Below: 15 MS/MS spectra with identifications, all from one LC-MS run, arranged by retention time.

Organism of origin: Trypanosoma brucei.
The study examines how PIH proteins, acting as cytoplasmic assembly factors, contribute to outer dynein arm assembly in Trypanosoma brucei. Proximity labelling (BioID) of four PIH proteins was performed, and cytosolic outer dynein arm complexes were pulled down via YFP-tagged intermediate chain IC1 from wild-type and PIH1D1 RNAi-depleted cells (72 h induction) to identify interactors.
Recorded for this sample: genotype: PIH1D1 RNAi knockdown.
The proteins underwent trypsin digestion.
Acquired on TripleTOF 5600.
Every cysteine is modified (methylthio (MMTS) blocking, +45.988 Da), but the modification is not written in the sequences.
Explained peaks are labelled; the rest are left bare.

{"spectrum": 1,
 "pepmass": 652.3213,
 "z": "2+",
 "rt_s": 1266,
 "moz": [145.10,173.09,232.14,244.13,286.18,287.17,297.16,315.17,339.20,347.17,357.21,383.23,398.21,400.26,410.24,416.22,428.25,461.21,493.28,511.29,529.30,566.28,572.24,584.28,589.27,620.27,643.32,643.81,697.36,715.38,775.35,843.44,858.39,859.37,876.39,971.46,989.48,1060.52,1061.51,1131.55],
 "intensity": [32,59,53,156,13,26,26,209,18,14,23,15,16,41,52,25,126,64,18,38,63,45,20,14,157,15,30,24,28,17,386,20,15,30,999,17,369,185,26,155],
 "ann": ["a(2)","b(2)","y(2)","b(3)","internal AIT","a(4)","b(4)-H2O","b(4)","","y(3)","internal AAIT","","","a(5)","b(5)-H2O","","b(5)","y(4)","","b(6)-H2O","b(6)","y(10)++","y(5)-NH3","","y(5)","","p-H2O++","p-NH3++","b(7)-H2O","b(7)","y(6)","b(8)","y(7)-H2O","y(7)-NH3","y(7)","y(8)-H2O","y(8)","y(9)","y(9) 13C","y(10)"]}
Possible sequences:
  TAAAITWQNDGR	near certain
Theoretical neutral mass: 1302.6317 Da
Precursor mass error: -2.8 ppm
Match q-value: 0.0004
Order not shown by the fragments: T1-A2, G11-R12

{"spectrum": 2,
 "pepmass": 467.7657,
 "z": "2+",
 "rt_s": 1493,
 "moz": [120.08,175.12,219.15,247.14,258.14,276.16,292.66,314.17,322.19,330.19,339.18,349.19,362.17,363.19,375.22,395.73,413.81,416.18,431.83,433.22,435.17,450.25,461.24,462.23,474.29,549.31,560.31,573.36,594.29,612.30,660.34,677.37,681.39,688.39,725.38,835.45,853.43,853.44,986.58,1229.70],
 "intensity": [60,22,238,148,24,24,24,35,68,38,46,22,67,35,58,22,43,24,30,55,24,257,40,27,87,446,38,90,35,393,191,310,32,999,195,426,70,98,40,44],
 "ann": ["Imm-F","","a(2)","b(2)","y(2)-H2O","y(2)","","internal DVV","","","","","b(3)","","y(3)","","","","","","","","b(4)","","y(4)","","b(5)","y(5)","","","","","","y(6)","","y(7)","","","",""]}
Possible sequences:
  VFDVVVEK	near certain
Theoretical neutral mass: 933.5171 Da
Precursor mass error: -0.3 ppm
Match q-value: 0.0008
Order not shown by the fragments: E7-K8

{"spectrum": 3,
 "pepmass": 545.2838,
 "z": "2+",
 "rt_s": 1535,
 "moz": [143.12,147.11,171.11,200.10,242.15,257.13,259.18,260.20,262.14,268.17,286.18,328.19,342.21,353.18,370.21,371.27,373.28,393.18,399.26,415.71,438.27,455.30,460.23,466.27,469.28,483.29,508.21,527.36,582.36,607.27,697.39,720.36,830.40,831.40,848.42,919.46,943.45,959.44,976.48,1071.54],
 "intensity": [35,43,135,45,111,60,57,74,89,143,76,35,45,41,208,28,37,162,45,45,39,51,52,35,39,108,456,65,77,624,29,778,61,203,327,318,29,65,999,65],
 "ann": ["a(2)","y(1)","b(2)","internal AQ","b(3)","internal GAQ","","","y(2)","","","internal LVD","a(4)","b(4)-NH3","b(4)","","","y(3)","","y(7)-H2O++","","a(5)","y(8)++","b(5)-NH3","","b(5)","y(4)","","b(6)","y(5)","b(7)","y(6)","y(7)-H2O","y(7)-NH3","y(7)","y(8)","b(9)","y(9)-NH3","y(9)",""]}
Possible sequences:
  LGAQLVDMDK	near certain
Theoretical neutral mass: 1088.5536 Da
Precursor mass error: -0.5 ppm
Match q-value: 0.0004
Order not shown by the fragments: none

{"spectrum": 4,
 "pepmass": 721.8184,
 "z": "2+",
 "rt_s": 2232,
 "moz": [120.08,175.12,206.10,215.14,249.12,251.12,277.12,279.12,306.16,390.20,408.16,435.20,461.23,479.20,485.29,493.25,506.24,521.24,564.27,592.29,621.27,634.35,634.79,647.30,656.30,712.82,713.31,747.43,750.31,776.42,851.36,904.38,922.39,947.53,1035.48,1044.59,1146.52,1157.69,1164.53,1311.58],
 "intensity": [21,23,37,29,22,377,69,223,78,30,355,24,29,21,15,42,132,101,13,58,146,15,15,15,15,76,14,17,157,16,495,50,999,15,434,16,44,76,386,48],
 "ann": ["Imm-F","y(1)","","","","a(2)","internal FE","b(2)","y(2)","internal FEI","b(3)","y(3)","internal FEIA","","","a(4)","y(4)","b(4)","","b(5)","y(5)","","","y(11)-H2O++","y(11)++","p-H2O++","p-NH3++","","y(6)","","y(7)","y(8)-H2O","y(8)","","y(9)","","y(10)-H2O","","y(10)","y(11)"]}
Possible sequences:
  MFEIATEDAEMR	near certain
Theoretical neutral mass: 1441.6218 Da
Precursor mass error: +0.3 ppm
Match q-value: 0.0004
Order not shown by the fragments: none

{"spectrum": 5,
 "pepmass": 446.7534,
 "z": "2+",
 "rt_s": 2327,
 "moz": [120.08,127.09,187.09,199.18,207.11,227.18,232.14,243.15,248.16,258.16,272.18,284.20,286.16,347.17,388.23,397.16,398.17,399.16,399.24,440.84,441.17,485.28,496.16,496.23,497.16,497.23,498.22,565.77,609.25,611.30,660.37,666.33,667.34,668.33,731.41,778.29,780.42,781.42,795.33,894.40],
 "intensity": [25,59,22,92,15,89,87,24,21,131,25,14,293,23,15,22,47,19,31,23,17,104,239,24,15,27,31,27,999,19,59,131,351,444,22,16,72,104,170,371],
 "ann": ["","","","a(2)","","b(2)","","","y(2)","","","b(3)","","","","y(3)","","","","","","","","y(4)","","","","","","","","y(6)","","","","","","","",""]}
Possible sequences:
  LLGIVCTK	very likely
Theoretical neutral mass: 891.4922 Da
Precursor mass error: +0.1 ppm
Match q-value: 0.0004
Order not shown by the fragments: T7-K8

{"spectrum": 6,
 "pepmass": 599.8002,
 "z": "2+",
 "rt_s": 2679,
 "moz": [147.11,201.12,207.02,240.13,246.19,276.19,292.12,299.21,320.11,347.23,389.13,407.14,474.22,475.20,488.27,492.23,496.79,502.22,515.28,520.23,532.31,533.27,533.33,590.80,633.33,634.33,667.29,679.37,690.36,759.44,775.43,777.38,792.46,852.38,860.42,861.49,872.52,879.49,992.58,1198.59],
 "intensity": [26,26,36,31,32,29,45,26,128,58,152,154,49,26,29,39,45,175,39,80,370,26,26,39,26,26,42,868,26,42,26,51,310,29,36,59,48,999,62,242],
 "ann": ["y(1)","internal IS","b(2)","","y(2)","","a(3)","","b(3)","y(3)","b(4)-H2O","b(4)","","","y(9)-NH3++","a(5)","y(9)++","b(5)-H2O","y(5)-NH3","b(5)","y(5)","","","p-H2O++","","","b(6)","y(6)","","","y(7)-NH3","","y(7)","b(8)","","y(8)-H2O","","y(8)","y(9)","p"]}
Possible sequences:
  GCISLFGQTVK	near certain
Theoretical neutral mass: 1197.5886 Da
Precursor mass error: -2.3 ppm
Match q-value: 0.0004
Order not shown by the fragments: G1-C2, G7-Q8

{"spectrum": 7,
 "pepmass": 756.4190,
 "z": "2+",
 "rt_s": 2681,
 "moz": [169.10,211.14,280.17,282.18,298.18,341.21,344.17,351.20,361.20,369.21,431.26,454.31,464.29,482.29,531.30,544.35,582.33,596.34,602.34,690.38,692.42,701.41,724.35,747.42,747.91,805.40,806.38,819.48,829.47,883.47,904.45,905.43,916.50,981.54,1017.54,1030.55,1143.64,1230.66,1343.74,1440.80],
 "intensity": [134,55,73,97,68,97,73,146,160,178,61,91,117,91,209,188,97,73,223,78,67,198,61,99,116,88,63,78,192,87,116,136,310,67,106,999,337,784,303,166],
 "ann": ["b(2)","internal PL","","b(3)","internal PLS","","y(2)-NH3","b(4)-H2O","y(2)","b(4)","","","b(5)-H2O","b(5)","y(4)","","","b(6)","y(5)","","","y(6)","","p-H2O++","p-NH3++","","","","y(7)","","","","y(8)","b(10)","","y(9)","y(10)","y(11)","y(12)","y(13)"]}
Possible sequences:
  APLSINSQVAGIWR	near certain
Theoretical neutral mass: 1510.8256 Da
Precursor mass error: -1.4 ppm
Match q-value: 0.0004
Order not shown by the fragments: G11-I12, W13-R14

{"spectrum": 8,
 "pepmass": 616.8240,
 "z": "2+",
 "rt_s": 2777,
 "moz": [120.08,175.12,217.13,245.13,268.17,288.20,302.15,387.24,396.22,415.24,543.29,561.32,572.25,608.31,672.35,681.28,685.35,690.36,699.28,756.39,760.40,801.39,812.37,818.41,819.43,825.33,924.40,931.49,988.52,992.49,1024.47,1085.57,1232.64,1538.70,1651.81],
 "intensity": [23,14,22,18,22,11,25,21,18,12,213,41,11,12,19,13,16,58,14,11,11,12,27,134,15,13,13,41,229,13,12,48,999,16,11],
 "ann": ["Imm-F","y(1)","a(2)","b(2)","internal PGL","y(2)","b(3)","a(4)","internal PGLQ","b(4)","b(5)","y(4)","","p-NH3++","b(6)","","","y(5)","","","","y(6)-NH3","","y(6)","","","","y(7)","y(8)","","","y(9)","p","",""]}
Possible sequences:
  FPGLQESWLR	near certain
Theoretical neutral mass: 1231.6350 Da
Precursor mass error: -1.2 ppm
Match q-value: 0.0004
Order not shown by the fragments: S7-W8

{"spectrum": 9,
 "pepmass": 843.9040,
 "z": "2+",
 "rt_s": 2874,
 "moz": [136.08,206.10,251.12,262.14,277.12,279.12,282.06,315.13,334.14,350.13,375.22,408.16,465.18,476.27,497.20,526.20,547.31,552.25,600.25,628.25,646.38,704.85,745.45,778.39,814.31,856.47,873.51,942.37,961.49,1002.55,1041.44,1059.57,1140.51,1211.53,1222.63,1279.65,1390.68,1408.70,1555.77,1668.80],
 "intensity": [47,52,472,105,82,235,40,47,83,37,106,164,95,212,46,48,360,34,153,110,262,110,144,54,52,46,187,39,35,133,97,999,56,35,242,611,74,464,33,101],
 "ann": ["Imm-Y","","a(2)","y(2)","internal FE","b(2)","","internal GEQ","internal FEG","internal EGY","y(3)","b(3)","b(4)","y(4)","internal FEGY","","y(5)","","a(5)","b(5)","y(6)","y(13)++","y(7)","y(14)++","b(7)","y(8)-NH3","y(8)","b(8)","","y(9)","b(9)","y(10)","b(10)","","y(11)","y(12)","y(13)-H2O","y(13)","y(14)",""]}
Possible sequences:
  MFEGYGEQVVATLDK	near certain
Theoretical neutral mass: 1685.7971 Da
Precursor mass error: -2.1 ppm
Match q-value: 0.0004
Order not shown by the fragments: D14-K15

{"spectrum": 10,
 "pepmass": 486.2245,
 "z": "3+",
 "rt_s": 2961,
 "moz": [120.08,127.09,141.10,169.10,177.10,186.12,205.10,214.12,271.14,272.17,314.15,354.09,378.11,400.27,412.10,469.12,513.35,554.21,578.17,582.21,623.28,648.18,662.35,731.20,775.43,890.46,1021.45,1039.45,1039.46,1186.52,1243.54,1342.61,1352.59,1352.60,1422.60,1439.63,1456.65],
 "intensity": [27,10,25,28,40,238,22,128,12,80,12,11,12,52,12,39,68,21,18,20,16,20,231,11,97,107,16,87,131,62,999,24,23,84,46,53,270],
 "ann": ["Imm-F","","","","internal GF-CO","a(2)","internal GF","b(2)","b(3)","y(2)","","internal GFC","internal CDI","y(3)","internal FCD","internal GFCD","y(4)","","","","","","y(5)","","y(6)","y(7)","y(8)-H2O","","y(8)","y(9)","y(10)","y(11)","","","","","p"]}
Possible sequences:
  NVGFCDICLKPR	near certain
Theoretical neutral mass: 1455.6495 Da
Precursor mass error: +1.5 ppm
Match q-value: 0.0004
Order not shown by the fragments: P11-R12

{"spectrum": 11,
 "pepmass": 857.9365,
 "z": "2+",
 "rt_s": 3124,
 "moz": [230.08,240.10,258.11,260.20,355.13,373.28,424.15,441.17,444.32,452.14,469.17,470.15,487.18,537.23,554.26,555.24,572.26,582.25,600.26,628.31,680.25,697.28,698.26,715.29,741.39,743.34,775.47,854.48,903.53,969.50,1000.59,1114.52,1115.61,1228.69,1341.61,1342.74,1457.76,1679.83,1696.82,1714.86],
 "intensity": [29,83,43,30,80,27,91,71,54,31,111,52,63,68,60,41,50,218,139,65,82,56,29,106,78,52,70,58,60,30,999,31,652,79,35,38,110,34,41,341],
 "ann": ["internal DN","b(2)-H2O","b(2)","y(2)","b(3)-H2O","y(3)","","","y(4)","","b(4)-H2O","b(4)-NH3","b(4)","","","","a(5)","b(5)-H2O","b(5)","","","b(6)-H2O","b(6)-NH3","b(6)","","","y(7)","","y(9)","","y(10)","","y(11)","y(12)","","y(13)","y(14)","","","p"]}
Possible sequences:
  EQDNIDPGASMLALIK	near certain
Theoretical neutral mass: 1713.8607 Da
Precursor mass error: -1.3 ppm
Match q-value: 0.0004
Order not shown by the fragments: E1-Q2, G8-A9, S10-L12, I15-K16

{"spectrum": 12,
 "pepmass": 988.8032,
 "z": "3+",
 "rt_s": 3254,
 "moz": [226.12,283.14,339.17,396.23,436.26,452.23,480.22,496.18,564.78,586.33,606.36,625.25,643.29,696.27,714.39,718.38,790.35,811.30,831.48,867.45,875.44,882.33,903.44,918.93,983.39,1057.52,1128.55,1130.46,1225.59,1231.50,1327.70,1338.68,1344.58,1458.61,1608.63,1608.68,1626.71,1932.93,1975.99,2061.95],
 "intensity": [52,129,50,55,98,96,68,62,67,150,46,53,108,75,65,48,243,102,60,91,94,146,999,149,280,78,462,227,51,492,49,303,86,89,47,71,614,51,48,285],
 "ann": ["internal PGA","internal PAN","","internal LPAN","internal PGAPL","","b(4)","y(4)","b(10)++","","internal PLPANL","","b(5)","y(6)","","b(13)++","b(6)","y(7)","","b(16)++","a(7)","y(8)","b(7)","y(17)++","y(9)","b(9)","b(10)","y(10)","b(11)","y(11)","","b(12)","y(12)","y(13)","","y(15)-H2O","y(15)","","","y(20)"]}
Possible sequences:
  HENVYFLPGAPLPANLTFTADAEECAK	near certain
Theoretical neutral mass: 2963.3834 Da
Precursor mass error: +1.5 ppm
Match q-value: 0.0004
Order not shown by the fragments: H1-V4, P8-G9, A22-E23, E24-K27

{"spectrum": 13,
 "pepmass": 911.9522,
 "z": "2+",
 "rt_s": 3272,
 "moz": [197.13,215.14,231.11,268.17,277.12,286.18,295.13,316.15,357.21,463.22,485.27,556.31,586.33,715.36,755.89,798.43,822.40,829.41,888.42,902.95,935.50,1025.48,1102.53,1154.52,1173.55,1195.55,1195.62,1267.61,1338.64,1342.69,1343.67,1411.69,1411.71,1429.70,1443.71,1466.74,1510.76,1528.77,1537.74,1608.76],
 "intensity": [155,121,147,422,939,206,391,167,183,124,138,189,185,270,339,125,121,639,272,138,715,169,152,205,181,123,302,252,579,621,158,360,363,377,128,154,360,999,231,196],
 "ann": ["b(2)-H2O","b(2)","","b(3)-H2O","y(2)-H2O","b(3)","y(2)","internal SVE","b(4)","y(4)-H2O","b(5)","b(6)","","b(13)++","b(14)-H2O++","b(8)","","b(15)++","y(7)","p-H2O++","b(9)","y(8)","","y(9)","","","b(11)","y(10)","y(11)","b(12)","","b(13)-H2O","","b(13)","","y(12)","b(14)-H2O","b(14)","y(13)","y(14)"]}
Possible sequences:
  LTAAQALEHPYFSVEF	near certain
Theoretical neutral mass: 1821.8938 Da
Precursor mass error: -2.1 ppm
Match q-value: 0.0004
Order not shown by the fragments: L1-T2, P10-Y11

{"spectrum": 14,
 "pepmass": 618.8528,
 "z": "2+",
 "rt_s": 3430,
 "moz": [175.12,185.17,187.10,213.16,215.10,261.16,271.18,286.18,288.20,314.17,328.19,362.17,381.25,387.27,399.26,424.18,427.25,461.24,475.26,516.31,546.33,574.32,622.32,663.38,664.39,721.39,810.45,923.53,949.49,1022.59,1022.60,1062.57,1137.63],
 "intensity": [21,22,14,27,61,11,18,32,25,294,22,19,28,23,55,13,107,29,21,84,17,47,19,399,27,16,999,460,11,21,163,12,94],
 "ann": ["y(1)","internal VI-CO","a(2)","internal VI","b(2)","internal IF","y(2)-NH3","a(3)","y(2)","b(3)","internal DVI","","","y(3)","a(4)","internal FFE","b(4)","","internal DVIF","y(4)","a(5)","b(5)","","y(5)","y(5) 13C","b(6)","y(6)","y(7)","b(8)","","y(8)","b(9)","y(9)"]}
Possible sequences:
  VDVIFFEVLR	near certain
Theoretical neutral mass: 1235.6914 Da
Precursor mass error: -0.3 ppm
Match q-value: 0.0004
Order not shown by the fragments: none

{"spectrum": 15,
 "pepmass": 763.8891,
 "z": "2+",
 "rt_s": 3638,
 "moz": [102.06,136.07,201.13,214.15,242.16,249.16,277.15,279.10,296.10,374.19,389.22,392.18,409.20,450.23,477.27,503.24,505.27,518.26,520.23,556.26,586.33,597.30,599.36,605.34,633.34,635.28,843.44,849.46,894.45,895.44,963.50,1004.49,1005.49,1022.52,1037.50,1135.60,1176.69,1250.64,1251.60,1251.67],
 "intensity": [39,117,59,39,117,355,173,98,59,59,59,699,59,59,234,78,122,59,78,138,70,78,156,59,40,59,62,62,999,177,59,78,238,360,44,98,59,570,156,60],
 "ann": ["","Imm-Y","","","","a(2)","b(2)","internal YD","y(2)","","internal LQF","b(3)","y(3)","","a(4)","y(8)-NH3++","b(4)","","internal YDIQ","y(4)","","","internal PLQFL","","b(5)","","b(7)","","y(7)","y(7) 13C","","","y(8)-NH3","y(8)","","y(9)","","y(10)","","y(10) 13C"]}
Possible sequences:
  LYDIQPLQFLCK	near certain
Theoretical neutral mass: 1525.7673 Da
Precursor mass error: -2.4 ppm
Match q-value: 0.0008
Order not shown by the fragments: L1-Y2, P6-L7, C11-K12